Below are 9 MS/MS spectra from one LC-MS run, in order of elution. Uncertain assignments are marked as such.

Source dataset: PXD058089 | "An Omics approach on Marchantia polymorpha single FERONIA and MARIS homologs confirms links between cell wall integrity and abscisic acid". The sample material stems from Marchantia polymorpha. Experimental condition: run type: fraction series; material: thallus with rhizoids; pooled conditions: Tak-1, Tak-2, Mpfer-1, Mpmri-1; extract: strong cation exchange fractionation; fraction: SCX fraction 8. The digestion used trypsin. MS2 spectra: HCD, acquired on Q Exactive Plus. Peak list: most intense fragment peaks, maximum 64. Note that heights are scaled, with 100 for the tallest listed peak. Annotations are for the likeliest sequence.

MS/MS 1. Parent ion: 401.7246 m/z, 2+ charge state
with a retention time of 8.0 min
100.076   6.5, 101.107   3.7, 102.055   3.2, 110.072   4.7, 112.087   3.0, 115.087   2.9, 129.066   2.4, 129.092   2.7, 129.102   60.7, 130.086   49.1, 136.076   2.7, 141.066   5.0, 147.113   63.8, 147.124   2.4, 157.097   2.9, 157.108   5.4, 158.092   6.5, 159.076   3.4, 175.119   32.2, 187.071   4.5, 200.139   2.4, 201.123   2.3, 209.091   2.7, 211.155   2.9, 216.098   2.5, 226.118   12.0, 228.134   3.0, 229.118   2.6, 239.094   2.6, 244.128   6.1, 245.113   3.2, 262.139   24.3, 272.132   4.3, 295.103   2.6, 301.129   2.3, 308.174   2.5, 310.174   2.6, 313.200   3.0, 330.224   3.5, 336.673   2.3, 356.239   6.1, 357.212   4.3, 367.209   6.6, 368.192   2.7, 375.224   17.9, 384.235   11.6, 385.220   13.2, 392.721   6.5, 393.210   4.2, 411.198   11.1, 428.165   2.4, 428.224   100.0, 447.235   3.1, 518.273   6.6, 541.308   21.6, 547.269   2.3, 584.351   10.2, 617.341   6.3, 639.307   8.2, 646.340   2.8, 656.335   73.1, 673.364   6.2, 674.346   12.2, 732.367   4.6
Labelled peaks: 428.224 (b4), 656.335 (b6), 147.113 (y1), 129.102 (y1-H2O), 130.086 (y1-NH3), 262.139 (y2), 541.308 (b5), 375.224 (y3), 411.198 (b4-NH3), 639.307 (b6-NH3), 392.721 (prec-H2O 2+), 244.128 (y2-H2O), 357.212 (y3-H2O), 393.210 (prec-NH3 2+), 101.107 (Imm-K), 245.113 (y2-NH3), 112.087 (Imm-R-NH3), 313.200 (b3), 157.097 (int(VG)), 646.340 (y6), 229.118 (int(DL)), 201.123 (int(DL-CO)), 547.269 (y5)
Proposed sequence: RVGDLDK - near certain

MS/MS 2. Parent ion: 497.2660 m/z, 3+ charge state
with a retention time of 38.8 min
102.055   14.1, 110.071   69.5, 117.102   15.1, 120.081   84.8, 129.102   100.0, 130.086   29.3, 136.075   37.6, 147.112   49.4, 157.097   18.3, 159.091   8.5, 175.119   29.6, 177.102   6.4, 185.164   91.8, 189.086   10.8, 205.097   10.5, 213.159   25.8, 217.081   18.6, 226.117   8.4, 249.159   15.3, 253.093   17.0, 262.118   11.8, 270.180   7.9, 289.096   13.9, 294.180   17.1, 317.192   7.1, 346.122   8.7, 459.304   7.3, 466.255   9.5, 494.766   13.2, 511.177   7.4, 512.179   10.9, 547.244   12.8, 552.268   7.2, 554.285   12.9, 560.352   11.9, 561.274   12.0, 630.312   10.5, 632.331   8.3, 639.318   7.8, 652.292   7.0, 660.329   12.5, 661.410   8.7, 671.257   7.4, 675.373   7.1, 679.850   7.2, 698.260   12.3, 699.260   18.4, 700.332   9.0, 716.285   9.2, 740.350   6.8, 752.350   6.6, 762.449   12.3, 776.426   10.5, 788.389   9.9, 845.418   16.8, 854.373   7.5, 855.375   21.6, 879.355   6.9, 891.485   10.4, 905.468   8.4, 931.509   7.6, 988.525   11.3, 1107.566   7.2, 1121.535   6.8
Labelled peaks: 129.102 (y1-H2O), 147.112 (y1), 130.086 (y1-NH3), 494.766 (y9 2+), 988.525 (y9), 466.255 (y8 2+), 931.509 (y8)
Proposed sequence: VC(+57.02)GAIGPC(+57.02)ATLNKK selected as M+1 - toss-up

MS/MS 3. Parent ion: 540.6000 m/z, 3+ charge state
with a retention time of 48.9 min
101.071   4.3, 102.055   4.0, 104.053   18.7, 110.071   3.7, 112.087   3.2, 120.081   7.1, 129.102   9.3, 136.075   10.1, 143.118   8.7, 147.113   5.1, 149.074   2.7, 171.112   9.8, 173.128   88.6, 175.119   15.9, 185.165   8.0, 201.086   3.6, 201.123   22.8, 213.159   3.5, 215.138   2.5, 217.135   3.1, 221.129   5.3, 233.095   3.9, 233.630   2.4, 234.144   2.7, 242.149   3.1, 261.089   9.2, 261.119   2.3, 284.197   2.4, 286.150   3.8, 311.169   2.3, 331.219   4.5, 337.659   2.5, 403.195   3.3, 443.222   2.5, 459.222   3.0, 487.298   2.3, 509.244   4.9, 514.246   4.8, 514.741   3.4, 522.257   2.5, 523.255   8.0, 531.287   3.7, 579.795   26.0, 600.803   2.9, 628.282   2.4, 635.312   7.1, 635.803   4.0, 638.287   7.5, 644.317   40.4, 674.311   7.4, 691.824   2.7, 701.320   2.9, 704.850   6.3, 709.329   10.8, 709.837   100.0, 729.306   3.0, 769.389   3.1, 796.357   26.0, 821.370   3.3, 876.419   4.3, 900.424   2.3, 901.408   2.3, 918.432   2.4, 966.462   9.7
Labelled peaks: 709.837 (y11 2+), 173.128 (a2), 644.317 (y10 2+), 579.795 (y9 2+), 201.123 (b2), 104.053 (Imm-M), 175.119 (y1), 261.089 (int(ME)), 523.255 (y8 2+), 635.312 (y10-H2O 2+), 514.246 (y8-H2O 2+), 331.219 (y2), 101.071 (Imm-Q), 635.803 (y10-NH3 2+), 102.055 (Imm-E), 233.095 (int(ME-CO)), 286.150 (int(ER)), 201.086 (int(EA)), 514.741 (y8-NH3 2+), 112.087 (Imm-R-NH3), 242.149 (int(IQ)), 459.222 (y7 2+), 701.320 (y11-NH3 2+), 900.424 (y7-NH3)
Proposed sequence: SLMEIQQEEAERR selected as M+1 - near certain

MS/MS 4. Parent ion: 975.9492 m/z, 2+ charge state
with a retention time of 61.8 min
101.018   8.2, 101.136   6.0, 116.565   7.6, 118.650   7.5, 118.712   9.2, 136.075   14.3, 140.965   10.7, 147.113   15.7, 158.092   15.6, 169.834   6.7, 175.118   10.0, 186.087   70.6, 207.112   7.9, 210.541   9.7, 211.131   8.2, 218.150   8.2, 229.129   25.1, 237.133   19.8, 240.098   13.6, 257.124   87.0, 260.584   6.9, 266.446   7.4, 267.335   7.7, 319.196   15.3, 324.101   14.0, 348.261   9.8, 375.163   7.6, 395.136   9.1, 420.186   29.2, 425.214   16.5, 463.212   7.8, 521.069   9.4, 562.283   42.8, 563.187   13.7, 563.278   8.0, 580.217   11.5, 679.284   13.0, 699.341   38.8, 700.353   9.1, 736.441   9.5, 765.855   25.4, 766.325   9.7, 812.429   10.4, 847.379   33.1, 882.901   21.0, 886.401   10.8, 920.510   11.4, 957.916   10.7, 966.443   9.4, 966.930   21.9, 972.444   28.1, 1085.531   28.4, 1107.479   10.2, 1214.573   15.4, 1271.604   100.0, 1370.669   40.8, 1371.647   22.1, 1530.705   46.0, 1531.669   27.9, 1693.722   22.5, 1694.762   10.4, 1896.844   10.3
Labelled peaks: 1271.604 (y12), 257.124 (b3), 186.087 (b2), 1530.705 (y14), 562.283 (y6), 1370.669 (y13), 699.341 (y7), 847.379 (y15 2+), 420.186 (b4), 1085.531 (y10), 972.444 (y9), 765.855 (y14 2+), 229.129 (a3), 966.930 (prec-NH3 2+), 882.901 (y16 2+), 147.113 (y1), 158.092 (a2), 1214.573 (y11), 319.196 (y3), 136.075 (Imm-Y), 324.101 (int(YC(+57.02))), 563.187 (b5-NH3), 240.098 (b3-NH3), 679.284 (b6), 580.217 (b5), 812.429 (y8), 966.443 (prec-H2O 2+), 395.136 (int(AYC(+57.02))), 218.150 (y2)
Proposed sequence: NAAYC(+57.02)VGELC(+57.02)LHGGETAK selected as M+1 - near certain

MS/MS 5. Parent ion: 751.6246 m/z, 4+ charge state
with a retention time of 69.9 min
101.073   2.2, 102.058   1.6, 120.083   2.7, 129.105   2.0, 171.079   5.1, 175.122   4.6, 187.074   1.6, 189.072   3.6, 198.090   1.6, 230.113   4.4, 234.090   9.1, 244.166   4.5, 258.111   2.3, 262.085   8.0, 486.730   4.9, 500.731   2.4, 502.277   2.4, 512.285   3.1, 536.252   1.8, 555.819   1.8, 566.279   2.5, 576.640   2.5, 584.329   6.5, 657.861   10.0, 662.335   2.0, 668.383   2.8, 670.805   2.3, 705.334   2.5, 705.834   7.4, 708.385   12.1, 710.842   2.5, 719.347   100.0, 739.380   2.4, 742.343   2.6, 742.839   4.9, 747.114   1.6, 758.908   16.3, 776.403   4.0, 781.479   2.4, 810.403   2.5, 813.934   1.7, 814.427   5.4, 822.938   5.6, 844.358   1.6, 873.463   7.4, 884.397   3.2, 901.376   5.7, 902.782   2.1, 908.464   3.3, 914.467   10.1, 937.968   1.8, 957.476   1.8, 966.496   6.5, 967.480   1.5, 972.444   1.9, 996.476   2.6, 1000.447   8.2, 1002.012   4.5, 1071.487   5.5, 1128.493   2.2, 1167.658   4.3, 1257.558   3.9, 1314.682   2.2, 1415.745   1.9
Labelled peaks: 758.908 (y14 2+), 708.385 (y13 2+), 914.467 (y26 3+), 657.861 (y12 2+), 234.090 (a2), 1000.447 (b9), 262.085 (b2), 873.463 (y16 2+), 966.496 (y18 2+), 584.329 (y11 2+), 901.376 (b8), 822.938 (y15 2+), 1071.487 (b10), 814.427 (y15-NH3 2+), 1002.012 (y19 2+), 244.166 (y2), 230.113 (int(TQ)), 1167.658 (y11), 1257.558 (b12), 512.285 (y5), 668.383 (y6), 120.083 (Imm-F), 781.479 (y7), 500.731 (b9 2+), 670.805 (b13-H2O 2+), 1128.493 (b11), 1415.745 (y13), 555.819 (y10 2+), 957.476 (y18-H2O 2+), 536.252 (b10 2+), 937.968 (y17 2+), 813.934 (y15-H2O 2+), 747.114 (prec-NH3 4+), 844.358 (b7)
Proposed sequence: C(+57.02)TPVRDDGVAGETQTTFGSEIIRPGNPK selected as M+1 - near certain

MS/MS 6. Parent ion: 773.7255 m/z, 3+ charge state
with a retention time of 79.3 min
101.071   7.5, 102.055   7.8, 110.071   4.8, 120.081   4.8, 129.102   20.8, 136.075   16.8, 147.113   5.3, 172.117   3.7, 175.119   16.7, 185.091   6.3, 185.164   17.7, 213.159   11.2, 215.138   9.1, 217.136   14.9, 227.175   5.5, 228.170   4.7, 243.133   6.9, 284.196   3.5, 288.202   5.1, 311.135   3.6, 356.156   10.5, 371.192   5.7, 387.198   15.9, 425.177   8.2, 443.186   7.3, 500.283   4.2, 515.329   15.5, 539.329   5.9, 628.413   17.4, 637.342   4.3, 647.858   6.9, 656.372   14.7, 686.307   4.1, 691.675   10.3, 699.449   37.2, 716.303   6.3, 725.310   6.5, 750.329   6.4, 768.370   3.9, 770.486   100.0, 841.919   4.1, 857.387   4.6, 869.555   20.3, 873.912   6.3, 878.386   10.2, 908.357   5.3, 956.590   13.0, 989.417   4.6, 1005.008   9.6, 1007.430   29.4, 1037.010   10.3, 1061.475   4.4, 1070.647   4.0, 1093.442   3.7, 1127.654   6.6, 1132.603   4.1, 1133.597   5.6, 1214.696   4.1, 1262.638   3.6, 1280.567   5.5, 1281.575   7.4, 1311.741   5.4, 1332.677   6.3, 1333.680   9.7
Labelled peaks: 770.486 (y7), 699.449 (y6), 1007.430 (b9), 869.555 (y8), 628.413 (y5), 136.075 (Imm-Y), 175.119 (y1), 515.329 (y4), 656.372 (y13 2+), 956.590 (y9), 356.156 (int(PSGN)), 878.386 (b8), 102.055 (Imm-E), 443.186 (int(PSGNS)), 647.858 (y13-NH3 2+), 1127.654 (y11), 725.310 (b14 2+), 750.329 (b6), 716.303 (b14-H2O 2+), 185.091 (int(PS)), 227.175 (int(LL)), 1311.741 (y13), 288.202 (y2), 228.170 (b2), 989.417 (b9-H2O)
Proposed sequence: VKEDYDGAEPSGNSVAALNLLR selected as M+1 - near certain

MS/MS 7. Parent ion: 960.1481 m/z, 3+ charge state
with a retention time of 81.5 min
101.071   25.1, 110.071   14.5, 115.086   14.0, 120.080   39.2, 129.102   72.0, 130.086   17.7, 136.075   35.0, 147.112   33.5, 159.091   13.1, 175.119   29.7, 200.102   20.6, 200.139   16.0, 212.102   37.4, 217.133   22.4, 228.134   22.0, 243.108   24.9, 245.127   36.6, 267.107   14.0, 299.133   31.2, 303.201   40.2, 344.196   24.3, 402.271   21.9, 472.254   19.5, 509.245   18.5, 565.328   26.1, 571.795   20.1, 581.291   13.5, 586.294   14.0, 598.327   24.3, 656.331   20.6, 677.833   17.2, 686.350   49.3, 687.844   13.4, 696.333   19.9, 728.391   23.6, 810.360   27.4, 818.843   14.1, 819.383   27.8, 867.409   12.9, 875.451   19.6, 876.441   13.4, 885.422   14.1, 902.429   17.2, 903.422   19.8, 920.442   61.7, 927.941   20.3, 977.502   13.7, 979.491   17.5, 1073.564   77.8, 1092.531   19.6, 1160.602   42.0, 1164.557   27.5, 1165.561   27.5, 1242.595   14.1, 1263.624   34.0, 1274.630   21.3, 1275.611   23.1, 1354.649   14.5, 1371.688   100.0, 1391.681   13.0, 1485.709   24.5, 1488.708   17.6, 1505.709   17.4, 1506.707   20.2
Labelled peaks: 1371.688 (y12), 1073.564 (y9), 129.102 (y1-H2O), 920.442 (b8), 686.350 (y12 2+), 1160.602 (y10), 303.201 (y3), 120.080 (Imm-F), 212.102 (int(NP)), 245.127 (int(PF)), 136.075 (Imm-Y), 1263.624 (b11), 147.112 (y1), 299.133 (int(PNS)), 819.383 (b7), 1164.557 (b10), 1165.561 (b10 isotope), 565.328 (y5), 101.071 (Imm-Q), 243.108 (int(QN)), 1485.709 (y13), 344.196 (int(PFV)), 728.391 (y6), 217.133 (int(PF-CO)), 228.134 (int(VQ)), 402.271 (y4), 1274.630 (y11), 200.102 (int(QA)), 656.331 (b6), 1506.707 (b13 isotope), 571.795 (y10-H2O 2+), 696.333 (b12 2+), 903.422 (b8-NH3), 875.451 (y7), 472.254 (int(PFVQ)), 509.245 (b9 2+), 130.086 (y1-NH3), 1488.708 (b13-NH3), 1505.709 (b13), 677.833 (y12-NH3 2+), 902.429 (b16 2+), 200.139 (b2), 1354.649 (y12-NH3), 586.294 (int(PFVQN)), 687.844 (b12-NH3 2+), 1391.681 (b12)
Proposed sequence: AKEQAQYTPFVQNPNSPTFYYVGVK selected as M+2 - very likely / AKEQAQYTPFVQN(+0.98)PNSPTFYYVGVK selected as M+1 - long shot
A deamidated peptide is hard to tell from a heavier isotope of the unmodified one.

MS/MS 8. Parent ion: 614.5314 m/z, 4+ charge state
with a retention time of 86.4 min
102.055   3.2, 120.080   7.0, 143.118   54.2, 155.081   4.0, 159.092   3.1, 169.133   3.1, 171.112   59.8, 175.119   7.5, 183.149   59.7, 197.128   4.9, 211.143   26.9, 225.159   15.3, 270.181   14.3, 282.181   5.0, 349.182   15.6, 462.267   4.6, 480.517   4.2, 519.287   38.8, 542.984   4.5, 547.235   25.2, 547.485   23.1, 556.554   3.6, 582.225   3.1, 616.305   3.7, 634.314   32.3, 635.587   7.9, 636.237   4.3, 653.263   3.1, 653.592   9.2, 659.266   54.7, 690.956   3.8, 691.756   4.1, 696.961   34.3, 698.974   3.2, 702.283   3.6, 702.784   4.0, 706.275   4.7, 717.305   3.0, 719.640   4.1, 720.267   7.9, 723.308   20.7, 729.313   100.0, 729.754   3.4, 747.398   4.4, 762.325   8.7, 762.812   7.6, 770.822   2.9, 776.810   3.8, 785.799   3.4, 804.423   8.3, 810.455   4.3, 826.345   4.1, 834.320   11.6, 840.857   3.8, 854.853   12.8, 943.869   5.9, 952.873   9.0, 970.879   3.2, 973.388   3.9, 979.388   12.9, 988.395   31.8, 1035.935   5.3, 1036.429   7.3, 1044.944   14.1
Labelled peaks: 171.112 (b2), 143.118 (a2), 519.287 (y5), 634.314 (y6), 988.395 (y18 2+), 547.235 (y20 4+), 547.485 (y20 4+ isotope), 349.182 (y3), 270.181 (b3), 1044.944 (y19 2+), 979.388 (y18-H2O 2+), 952.873 (y17 2+), 804.423 (y8), 175.119 (y1), 1036.429 (y19-NH3 2+), 943.869 (y17-H2O 2+), 1035.935 (y19-H2O 2+), 282.181 (int(PLA)), 462.267 (y4), 747.398 (y7), 616.305 (y6-H2O), 159.092 (Imm-W)
Proposed sequence: GLVPLAGSNNESWC(+57.02)QGLDGLSSR and a potassium ion in place of a proton (+37.956 Da), position not fixed by the fragments - very likely

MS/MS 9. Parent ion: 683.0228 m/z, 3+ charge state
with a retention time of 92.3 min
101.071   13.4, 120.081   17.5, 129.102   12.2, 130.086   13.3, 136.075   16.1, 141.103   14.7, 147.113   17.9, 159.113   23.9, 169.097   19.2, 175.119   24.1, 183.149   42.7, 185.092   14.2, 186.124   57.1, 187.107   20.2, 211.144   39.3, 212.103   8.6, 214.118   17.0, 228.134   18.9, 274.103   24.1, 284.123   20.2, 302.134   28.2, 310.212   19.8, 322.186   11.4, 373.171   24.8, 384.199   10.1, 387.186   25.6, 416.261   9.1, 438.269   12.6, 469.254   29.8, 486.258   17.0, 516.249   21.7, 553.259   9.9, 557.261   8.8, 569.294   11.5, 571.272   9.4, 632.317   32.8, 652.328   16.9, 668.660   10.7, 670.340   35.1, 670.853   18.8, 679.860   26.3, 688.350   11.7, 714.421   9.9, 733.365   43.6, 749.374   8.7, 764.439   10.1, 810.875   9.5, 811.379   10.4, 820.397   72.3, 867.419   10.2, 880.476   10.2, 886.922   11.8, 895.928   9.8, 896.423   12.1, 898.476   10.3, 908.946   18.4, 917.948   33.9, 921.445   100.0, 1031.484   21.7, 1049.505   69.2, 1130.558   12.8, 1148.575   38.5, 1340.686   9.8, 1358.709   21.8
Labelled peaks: 921.445 (y7), 820.397 (y6), 1049.505 (y8), 733.365 (y5), 183.149 (int(PI-CO)), 211.144 (int(PI)), 1148.575 (y9), 670.340 (b7-H2O), 632.317 (y4), 469.254 (y3), 302.134 (b3), 679.860 (y11 2+), 387.186 (int(SDAL)), 373.171 (b4), 274.103 (int(SDA)), 175.119 (y1), 159.113 (a2), 1358.709 (y11), 1031.484 (y8-H2O), 516.249 (y8-H2O 2+), 284.123 (b3-H2O), 187.107 (b2), 310.212 (int(PIV)), 169.097 (b2-H2O), 228.134 (int(VQ)), 670.853 (y11-H2O 2+), 120.081 (Imm-F), 486.258 (b5), 136.075 (Imm-Y), 101.071 (Imm-Q), 1130.558 (y9-H2O), 438.269 (int(PIVQ)), 688.350 (b7), 569.294 (b6-H2O), 322.186 (y2), 880.476 (b9-H2O), 1340.686 (y11-H2O)
Proposed sequence: VSDALTTPIVQTSTYFFR selected as M+1 - near certain